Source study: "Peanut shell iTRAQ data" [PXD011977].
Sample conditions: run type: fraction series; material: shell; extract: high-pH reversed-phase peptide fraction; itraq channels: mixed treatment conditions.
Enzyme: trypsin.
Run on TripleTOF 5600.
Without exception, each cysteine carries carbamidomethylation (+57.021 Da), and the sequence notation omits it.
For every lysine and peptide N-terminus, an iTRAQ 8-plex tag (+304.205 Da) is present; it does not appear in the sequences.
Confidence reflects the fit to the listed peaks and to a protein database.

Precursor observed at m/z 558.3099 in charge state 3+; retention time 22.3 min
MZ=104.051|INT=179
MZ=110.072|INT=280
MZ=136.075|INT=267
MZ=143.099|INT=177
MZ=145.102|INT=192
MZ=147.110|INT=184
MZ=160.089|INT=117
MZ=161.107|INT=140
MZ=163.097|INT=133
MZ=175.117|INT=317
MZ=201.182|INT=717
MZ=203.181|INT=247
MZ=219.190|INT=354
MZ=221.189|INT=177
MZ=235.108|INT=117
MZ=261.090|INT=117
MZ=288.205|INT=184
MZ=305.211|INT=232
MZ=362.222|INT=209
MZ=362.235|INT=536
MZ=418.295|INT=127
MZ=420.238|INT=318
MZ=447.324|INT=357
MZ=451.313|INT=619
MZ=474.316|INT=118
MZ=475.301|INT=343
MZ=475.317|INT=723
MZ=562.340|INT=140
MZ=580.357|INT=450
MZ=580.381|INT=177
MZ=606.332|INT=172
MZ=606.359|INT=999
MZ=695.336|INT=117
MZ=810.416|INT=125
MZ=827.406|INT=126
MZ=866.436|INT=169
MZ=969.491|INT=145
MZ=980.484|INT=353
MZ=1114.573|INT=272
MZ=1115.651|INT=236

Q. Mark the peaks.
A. 451.313 y1 | 580.357 y2 | 362.235 b1 | 475.317 b2 | 606.359 b3 | 866.436 b5 | 980.484 b6 | 562.340 y2-H2O | 447.324 a2 | 261.090 int. ME | 104.051 imm(M) | 305.211 cleaved tag

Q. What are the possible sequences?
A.
* GIMMENIEK | 0.99

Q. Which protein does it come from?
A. Vesicle-associated membrane protein (Ahy_A02g007507, A0A445ECH1), residues 143 to 151.